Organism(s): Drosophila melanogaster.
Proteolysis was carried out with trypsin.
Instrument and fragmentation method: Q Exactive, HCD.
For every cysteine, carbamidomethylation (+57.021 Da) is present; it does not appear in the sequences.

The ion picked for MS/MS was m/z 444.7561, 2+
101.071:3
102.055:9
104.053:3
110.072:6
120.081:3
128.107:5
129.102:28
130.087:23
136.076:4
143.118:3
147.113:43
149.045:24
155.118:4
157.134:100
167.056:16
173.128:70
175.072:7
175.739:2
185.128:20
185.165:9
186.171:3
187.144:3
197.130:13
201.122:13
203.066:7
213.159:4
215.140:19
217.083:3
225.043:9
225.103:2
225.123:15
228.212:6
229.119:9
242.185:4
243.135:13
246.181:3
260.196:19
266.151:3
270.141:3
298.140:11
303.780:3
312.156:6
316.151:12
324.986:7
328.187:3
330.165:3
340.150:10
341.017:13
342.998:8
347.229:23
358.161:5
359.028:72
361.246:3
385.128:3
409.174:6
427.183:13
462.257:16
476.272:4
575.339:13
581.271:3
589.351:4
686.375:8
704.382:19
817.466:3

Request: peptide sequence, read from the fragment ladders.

The precursor at m/z 444.7561 with charge 2+ has a neutral mass of 887.498 Da.

y ions in order from the C-terminus, measured from water plus a proton (19.018):
y1 147.113: +128.095 = K
y2 260.196: +113.083 = L/I
y3 347.229: +87.033 = S
y4 462.257: +115.028 = D
y5 575.339: +113.082 = L/I
y6 704.382: +129.043 = E
y7 817.466: +113.084 = L/I
Whole peptide (MH+) minus the last y ion: 71.04 = A

The sequence assigned to this spectrum is ALELDSLK, and its computed mass is 887.496 Da. Note that the steps do not separate L from I.

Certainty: 0.99
Explained peaks: a2 = 157.134 | y1 = 147.113 | y1-H2O = 129.102 | y1-NH3 = 130.087 | y3 = 347.229 | b2 = 185.128 | y6 = 704.382 | y2 = 260.196 | y4 = 462.257 | y5 = 575.339 | internal-LDS = 316.151 | internal-LDS-H2O = 298.140 | internal-ELD-H2O = 340.150 | imm(E) = 102.055 | y6-H2O = 686.375 | internal-ELD = 358.161 | y2-H2O = 242.185 | y7 = 817.466